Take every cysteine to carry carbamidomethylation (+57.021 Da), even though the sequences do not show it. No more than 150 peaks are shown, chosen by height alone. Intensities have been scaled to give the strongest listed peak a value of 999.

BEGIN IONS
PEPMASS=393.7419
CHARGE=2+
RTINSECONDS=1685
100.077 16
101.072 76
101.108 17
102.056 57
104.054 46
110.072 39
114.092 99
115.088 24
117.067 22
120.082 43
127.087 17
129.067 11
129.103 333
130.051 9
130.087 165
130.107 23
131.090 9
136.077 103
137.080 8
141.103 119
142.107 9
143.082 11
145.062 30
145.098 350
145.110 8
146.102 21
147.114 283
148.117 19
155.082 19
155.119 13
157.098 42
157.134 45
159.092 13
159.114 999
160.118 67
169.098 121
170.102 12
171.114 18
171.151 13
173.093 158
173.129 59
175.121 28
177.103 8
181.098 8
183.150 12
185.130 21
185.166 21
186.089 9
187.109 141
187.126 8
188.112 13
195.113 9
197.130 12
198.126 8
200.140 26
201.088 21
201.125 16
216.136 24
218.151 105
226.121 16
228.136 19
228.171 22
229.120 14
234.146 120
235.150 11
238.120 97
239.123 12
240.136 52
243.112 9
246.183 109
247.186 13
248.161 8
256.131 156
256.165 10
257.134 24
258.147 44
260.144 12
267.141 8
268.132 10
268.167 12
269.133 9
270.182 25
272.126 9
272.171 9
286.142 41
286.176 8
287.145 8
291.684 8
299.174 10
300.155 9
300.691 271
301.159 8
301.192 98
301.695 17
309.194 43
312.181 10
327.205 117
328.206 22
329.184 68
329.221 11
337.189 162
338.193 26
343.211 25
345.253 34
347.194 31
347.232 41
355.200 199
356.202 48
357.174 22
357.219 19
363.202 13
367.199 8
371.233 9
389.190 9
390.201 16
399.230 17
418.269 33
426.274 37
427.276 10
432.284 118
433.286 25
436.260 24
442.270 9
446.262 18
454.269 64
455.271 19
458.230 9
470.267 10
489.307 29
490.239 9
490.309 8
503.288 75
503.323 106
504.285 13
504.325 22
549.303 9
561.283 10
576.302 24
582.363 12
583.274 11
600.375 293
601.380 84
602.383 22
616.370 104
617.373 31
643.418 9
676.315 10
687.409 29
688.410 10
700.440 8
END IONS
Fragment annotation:
mz,ion
159.114,a2
129.103,y1-H2O
600.375,y6
147.114,y1
300.691,y6 2+
355.200,b4
130.087,y1-NH3
337.189,b4-H2O
256.131,int PAS
187.109,b2
169.098,b2-H2O
432.284,y4
327.205,a4
246.183,y2
503.323,y5
301.192,y6 2+ isotope
238.120,int PAS-H2O
601.380,y6 isotope
160.118,a2 isotope
454.269,int PASVV
240.136,int ASV-H2O
356.202,b4 isotope
258.147,int ASV
345.253,y3
338.193,b4-H2O isotope
433.286,y4 isotope
257.134,int PAS isotope
130.107,y1-H2O isotope
602.383,y6 2nd isotope
228.171,y2-H2O
328.206,a4 isotope
504.325,y5 isotope
455.271,int PASVV isotope
148.117,y1 isotope
101.108,imm K
301.695,y6 2+ 2nd isotope
188.112,b2 isotope
247.186,y2 isotope
582.363,y6-H2O
170.102,b2-H2O isotope
239.123,int PAS-H2O isotope
268.167,int VPA
197.130,int VP
256.165,a3
131.090,y1-NH3 isotope
291.684,y6-H2O 2+
Sequence: SVPASVVK (0.99)
Modified residues: none
Elemental formula: C35H63N9O11
Monoisotopic mass: 785.4647 Da
Precursor error: +5.8 ppm
Share of listed intensity explained: 60%
Cleavages seen: 6 of 7
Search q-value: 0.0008
Protein's organism: Candida albicans
Apparently also in the isolation window: TALGVEAK/2 at m/z 394.73, with b2 173.093, y2 218.151, b3 286.176, y3 347.194, b5 442.270, y4 446.262, y5 503.288, y6 616.370, y7 687.409

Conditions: Organism: Candida albicans. Recorded for this sample: material: isolated mitochondria; extract: FASP trypsin digest. Digest: trypsin. These are HCD spectra acquired on LTQ Orbitrap Elite.